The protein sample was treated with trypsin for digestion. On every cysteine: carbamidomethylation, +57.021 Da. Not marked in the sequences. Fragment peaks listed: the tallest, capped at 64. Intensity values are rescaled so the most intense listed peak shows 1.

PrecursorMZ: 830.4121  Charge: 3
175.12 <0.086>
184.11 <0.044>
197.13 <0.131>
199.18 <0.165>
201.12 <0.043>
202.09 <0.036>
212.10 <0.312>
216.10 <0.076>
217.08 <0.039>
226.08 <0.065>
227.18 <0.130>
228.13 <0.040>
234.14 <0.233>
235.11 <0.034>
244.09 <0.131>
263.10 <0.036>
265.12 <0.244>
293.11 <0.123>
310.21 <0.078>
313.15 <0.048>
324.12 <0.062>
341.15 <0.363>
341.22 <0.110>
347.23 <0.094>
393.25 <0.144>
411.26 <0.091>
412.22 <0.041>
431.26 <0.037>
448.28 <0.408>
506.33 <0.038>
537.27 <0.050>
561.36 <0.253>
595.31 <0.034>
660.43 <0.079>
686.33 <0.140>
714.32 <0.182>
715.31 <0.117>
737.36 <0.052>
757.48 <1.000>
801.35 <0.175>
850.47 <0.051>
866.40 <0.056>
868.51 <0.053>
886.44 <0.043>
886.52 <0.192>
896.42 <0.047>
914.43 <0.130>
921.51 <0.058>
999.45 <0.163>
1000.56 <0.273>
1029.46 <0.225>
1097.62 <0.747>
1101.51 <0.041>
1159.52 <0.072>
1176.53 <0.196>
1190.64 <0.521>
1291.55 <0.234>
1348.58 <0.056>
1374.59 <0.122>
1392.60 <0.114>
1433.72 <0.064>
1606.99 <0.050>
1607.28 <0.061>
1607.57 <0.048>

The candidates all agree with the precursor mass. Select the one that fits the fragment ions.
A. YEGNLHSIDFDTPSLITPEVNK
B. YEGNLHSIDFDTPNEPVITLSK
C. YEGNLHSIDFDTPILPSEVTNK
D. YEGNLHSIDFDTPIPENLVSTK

Choice B (YEGNLHSIDFDTPNEPVITLSK).

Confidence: almost certain, 99%
Assigned peaks: 184.11 internal PN-28 | 197.13 internal PV | 201.12 internal SI | 212.10 internal PN | 216.10 internal NE-28 | 217.08 internal DT | 226.08 internal NE-18 | 228.13 internal NL | 234.14 y2 | 235.11 internal DF-28 | 244.09 internal NE | 263.10 internal DF | 265.12 a2 | 293.11 b2 | 310.21 internal PVI | 313.15 internal TPN | 341.15 internal PNE | 347.23 y3 | 411.26 internal PVIT | 448.28 y4 | 537.27 internal PNEPV | 561.36 y5 | 660.43 y6 | 686.33 a6 | 714.32 b6 | 757.48 y7 | 801.35 b7 | 868.51 y8-18 | 886.44 a8 | 886.52 y8 | 896.42 b8-18 | 914.43 b8 | 1000.56 y9 | 1029.46 b9 | 1097.62 y10 | 1159.52 b10-17 | 1176.53 b10 | 1291.55 b11 | 1374.59 b12-18 | 1392.60 b12